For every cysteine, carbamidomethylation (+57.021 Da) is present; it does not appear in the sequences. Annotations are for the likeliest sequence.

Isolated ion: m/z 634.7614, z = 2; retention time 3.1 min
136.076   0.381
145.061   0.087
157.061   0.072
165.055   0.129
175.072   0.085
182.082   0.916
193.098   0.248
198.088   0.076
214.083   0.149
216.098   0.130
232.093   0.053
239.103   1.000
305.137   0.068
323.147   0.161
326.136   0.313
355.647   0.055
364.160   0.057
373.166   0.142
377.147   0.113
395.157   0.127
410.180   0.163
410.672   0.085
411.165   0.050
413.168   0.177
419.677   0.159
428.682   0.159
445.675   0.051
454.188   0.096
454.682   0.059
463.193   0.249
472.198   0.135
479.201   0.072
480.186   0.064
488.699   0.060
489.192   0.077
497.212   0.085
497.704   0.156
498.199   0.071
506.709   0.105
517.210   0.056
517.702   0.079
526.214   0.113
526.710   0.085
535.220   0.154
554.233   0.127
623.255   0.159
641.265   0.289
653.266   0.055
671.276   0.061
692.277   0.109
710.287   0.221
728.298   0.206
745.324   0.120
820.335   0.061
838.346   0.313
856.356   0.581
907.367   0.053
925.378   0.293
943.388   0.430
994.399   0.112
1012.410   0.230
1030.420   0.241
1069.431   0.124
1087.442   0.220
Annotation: [(239.103, "y2"), (182.082, "y1"), (856.356, "b9"), (943.388, "b10"), (136.076, "imm. Y"), (326.136, "y3"), (838.346, "b9-H2O"), (925.378, "b10-H2O"), (641.265, "b7"), (463.193, "b10-H2O++"), (1030.420, "b11"), (1012.410, "b11-H2O"), (710.287, "b8-H2O"), (1087.442, "b12"), (728.298, "b8"), (413.168, "y4"), (410.180, "b4"), (323.147, "b3"), (419.677, "b9-H2O++"), (428.682, "b9++"), (623.255, "b7-H2O"), (535.220, "b12-H2O++"), (214.083, "int. SSG-H2O"), (472.198, "b10++"), (216.098, "int. SQ"), (395.157, "y4-H2O"), (554.233, "b6"), (1069.431, "b12-H2O"), (506.709, "b11-H2O++"), (145.061, "int. SG"), (175.072, "int. SS"), (497.212, "b5"), (198.088, "int. SQ-H2O"), (479.201, "b5-H2O"), (157.061, "int. SS-H2O"), (305.137, "b3-H2O"), (480.186, "b5-NH3"), (355.647, "b8-H2O++"), (232.093, "int. SSG")]
What it could be:
  GQHSSGSSQSSGY, 0.99
PTMs: none | Chemical formula: C49H73N17O23 | Calculated monoisotopic mass: 1267.5065 Da | Share of listed intensity explained: 79% | Bonds covered: 10 of 12 | From protein: Filaggrin-2 (FLG2, Q5D862) | Measured neutral mass: 1267.508 Da

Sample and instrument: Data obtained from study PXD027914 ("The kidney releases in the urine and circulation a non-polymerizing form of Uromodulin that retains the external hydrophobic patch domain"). The sample was sourced from Homo sapiens. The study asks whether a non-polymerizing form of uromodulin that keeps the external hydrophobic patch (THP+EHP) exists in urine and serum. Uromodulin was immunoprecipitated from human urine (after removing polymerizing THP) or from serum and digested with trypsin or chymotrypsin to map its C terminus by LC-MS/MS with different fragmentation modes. Conditions of this sample: method: Orbitrap Fusion Lumos, chymotrypsin digest, EThcD. Proteolysis was carried out with chymotrypsin. Precursor fragmentation: HCD.